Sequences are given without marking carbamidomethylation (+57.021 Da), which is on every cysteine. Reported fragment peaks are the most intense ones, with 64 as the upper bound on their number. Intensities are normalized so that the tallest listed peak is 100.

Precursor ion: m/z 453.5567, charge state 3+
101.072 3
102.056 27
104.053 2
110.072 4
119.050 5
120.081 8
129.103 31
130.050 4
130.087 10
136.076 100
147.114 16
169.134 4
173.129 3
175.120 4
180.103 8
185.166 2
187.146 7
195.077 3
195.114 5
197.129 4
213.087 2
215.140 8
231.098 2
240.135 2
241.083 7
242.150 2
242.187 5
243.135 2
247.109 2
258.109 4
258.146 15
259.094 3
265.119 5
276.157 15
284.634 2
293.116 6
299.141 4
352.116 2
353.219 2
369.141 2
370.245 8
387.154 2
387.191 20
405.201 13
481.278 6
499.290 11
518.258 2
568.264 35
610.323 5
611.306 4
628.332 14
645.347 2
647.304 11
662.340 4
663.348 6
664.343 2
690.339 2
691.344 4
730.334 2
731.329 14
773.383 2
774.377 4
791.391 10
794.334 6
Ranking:
1. KLQEEYYEEK: 99%
Molecular formula: C61H91N13O22; Precursor mass error: +6.0 ppm; Bonds covered: 8 of 9
Matched peaks:
101.072 3 imm Q
102.056 27 imm E
104.053 2 ?
110.072 4 ?
119.050 5 ?
120.081 8 ?
129.103 31 y1-H2O
130.050 4 ?
130.087 10 y1-NH3
136.076 100 imm Y
147.114 16 y1
169.134 4 ?
173.129 3 ?
175.120 4 ?
180.103 8 ?
185.166 2 ?
187.146 7 ?
195.077 3 ?
195.114 5 ?
197.129 4 ?
213.087 2 ?
215.140 8 ?
231.098 2 internal EE-CO
240.135 2 ?
241.083 7 internal EE-H2O
242.150 2 internal LQ
242.187 5 b2
243.135 2 ?
247.109 2 ?
258.109 4 internal QE
258.146 15 y2-H2O
259.094 3 internal EE
265.119 5 internal EY-CO
276.157 15 y2
284.634 2 y4++
293.116 6 internal EY
299.141 4 ?
352.116 2 ?
353.219 2 b3-NH3
369.141 2 internal QEE-H2O
370.245 8 b3
387.154 2 internal QEE
387.191 20 y3-H2O
405.201 13 y3
481.278 6 b4-H2O
499.290 11 b4
518.258 2 ?
568.264 35 y4
610.323 5 b5-H2O
611.306 4 b5-NH3
628.332 14 b5
645.347 2 ?
647.304 11 ?
662.340 4 ?
663.348 6 ?
664.343 2 ?
690.339 2 ?
691.344 4 ?
730.334 2 ?
731.329 14 y5
773.383 2 b6-H2O
774.377 4 b6-NH3
791.391 10 b6
794.334 6 ?

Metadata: Derived from Homo sapiens. Conditions of this sample: strain: HMEC; material: cell line. Cleaved with trypsin. MS2 fragmentation method: HCD.